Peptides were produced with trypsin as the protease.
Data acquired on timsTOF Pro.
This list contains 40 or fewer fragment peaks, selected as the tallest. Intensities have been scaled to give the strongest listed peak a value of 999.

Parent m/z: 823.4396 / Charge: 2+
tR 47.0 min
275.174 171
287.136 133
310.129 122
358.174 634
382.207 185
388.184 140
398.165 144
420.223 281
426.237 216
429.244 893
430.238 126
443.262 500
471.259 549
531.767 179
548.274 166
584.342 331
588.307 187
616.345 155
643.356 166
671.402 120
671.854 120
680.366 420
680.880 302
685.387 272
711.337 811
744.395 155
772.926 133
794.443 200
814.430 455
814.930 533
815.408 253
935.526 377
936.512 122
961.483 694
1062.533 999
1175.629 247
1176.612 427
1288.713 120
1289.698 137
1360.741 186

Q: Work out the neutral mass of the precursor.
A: By the relation M = (m/z − 1.00728) × 2, M is 1644.865 Da.

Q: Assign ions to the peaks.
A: 1062.533 -> y9, 711.337 -> y6, 961.483 -> y8, 358.174 -> b4, 471.259 -> b5, 814.930 -> precursor-NH3^2+, 443.262 -> a5, 814.430 -> precursor-H2O^2+, 680.366 -> y12^2+, 935.526 -> b9, 584.342 -> b6, 420.223 -> y4, 685.387 -> b7, 1175.629 -> y10, 588.307 -> y10^2+, 531.767 -> y9^2+, 548.274 -> y5, 744.395 -> y13^2+, 287.136 -> b3, 772.926 -> y14^2+, 671.854 -> y12-NH3^2+, 1288.713 -> y11

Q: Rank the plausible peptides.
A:
#1 TGQALLTHLYQSSAR | 99%

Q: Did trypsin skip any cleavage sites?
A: It has none.